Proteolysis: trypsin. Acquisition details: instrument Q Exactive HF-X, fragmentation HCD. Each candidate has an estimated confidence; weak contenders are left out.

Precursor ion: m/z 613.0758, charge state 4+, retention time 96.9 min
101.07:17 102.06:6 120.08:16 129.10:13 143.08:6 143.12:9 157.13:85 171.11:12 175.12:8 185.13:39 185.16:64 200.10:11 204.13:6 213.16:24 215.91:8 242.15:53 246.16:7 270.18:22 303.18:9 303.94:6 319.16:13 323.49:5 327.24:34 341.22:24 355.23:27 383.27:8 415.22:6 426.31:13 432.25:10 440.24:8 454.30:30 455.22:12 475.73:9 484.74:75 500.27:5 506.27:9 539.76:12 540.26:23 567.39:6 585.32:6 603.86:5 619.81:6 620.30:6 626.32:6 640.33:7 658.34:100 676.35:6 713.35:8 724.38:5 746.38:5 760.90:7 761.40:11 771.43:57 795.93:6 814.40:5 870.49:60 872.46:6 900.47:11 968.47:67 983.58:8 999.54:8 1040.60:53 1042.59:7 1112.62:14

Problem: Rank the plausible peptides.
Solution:
- LVDSVLKDLEVAAQPGTSWHGAR	confident

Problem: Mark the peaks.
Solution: y1 175.12, y2 246.16, y3 303.18, y4 440.24, y5 626.32, y6 713.35, y7 814.40, y9 968.47, y9^2+ 484.74, y9^3+ 323.49, y12^2+ 619.81, y21^3+ 746.38, b2 213.16, b4 415.22, b8 870.49, b9 983.58, b10 1112.62, y9-H2O^2+ 475.73, y10-H2O^2+ 539.76, y10-NH3^2+ 540.26, a2 185.16, internal VAA 242.15, immonium Q 101.07, immonium E 102.06